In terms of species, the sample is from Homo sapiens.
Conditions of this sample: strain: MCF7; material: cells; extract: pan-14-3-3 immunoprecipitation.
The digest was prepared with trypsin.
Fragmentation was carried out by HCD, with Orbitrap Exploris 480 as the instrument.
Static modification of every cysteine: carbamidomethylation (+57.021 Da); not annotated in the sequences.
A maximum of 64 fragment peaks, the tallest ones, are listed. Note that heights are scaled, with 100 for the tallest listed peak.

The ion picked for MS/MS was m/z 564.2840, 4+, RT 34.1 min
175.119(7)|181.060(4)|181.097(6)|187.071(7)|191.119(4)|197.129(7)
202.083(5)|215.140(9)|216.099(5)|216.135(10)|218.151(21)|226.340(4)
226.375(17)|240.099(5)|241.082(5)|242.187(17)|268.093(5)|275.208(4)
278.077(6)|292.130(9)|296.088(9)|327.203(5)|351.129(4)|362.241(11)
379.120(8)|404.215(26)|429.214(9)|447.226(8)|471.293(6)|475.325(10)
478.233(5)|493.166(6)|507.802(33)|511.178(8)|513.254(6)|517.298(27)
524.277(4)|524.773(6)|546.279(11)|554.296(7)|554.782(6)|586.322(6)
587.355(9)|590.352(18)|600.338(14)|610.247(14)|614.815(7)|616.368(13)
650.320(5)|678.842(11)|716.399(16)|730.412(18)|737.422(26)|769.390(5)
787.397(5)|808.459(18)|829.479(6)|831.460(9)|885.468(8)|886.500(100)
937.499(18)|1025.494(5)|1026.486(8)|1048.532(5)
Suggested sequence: KQTIDNSQ(-nh3)GAYQEAFDISKK (prob. 70%); or none of these (prob. 30%)
Interpreted peaks:
175.119(7) <n/a>|181.060(4) <n/a>|181.097(6) <n/a>|187.071(7) <n/a>|191.119(4) <n/a>|197.129(7) <n/a>
202.083(5) <n/a>|215.140(9) <n/a>|216.099(5) <n/a>|216.135(10) <n/a>|218.151(21) <n/a>|226.340(4) <n/a>
226.375(17) <n/a>|240.099(5) <internal Q(-nh3)GA>|241.082(5) <n/a>|242.187(17) <n/a>|268.093(5) <n/a>|275.208(4) <y2>
278.077(6) <n/a>|292.130(9) <internal GAY>|296.088(9) <n/a>|327.203(5) <n/a>|351.129(4) <n/a>|362.241(11) <y3>
379.120(8) <n/a>|404.215(26) <n/a>|429.214(9) <n/a>|447.226(8) <internal AFDI>|471.293(6) <b4>|475.325(10) <y4>
478.233(5) <b9²⁺>|493.166(6) <n/a>|507.802(33) <n/a>|511.178(8) <n/a>|513.254(6) <n/a>|517.298(27) <n/a>
524.277(4) <y9-H2O²⁺>|524.773(6) <y9-NH3²⁺>|546.279(11) <n/a>|554.296(7) <n/a>|554.782(6) <n/a>|586.322(6) <b5>
587.355(9) <n/a>|590.352(18) <y5>|600.338(14) <n/a>|610.247(14) <n/a>|614.815(7) <y10²⁺>|616.368(13) <n/a>
650.320(5) <n/a>|678.842(11) <y12²⁺>|716.399(16) <n/a>|730.412(18) <n/a>|737.422(26) <y6>|769.390(5) <b7-H2O>
787.397(5) <b7>|808.459(18) <y7>|829.479(6) <n/a>|831.460(9) <n/a>|885.468(8) <n/a>|886.500(100) <n/a>
937.499(18) <y8>|1025.494(5) <n/a>|1026.486(8) <b10>|1048.532(5) <y9-NH3>